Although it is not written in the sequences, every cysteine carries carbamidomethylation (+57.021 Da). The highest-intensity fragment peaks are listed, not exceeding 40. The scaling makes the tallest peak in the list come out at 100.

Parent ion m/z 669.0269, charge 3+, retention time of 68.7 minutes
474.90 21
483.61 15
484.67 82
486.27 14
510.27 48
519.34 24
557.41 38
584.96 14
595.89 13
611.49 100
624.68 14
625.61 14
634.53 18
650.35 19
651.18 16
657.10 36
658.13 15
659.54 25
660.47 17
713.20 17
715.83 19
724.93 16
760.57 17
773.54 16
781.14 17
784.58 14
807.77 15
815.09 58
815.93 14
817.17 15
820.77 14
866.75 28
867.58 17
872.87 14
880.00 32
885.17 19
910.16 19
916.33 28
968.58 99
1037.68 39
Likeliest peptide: FVEK(+8)PAQGTAPSNLAIMGR(+10) (0.90)
Modifications: a heavy SILAC label on K4 and a heavy SILAC label on R19
Elemental formula: C75[13C]12H143N19[15N]6O26S
Theoretical neutral mass: 2004.0581 Da
Precursor error: +0.4 ppm
Bonds covered: 6 of 18
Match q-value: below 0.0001
Protein match: UTP--glucose-1-phosphate uridylyltransferase (gtaB, Q99RD4)
Neutral mass: 2004.059 Da
Order not fixed by the main ion series: F1-V2, E3-A10, P11-S12, N13-L14, M17-R19
Matched peaks: b12^2 = 611.49 | y9 = 968.58 | y9^2 = 484.67 | b10 = 1037.68 | y5 = 557.41 | y17^2 = 880.00 | b13-18^2 = 659.54 | b10^2 = 519.34 | b15^2 = 760.57 | b14^2 = 724.93 | b16^2 = 817.17 | y4 = 486.27 | y7 = 784.58

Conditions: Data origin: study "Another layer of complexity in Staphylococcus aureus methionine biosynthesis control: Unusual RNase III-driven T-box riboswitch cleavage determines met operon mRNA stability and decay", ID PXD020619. The sample was obtained from Staphylococcus aureus subsp. aureus str. Newman. Protein cleavage by trypsin. Fragmentation mode: CID. MS2 resolution: low (0.5 m/z tolerance).